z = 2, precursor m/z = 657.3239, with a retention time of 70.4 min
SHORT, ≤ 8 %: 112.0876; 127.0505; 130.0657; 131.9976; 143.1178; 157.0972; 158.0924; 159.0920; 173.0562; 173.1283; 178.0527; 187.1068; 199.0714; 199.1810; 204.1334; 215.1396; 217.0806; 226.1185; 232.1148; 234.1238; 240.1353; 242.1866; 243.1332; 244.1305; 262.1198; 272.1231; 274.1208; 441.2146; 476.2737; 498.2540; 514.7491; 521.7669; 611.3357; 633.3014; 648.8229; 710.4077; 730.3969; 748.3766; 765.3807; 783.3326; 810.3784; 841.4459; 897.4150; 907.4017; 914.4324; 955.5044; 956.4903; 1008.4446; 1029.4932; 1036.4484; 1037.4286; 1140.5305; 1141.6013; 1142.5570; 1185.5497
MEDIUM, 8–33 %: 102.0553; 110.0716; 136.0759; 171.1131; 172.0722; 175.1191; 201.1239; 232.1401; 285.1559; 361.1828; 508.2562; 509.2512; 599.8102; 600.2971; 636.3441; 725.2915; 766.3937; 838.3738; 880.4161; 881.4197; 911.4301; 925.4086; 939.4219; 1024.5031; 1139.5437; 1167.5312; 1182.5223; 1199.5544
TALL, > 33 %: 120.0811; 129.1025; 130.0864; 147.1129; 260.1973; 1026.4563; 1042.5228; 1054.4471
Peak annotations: nothing assigned
Candidate: unassigned
Measured neutral mass: 1312.633 Da

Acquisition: The sample is from Dreissena polymorpha. The proteins underwent trypsin digestion. Data were collected on Q Exactive HF.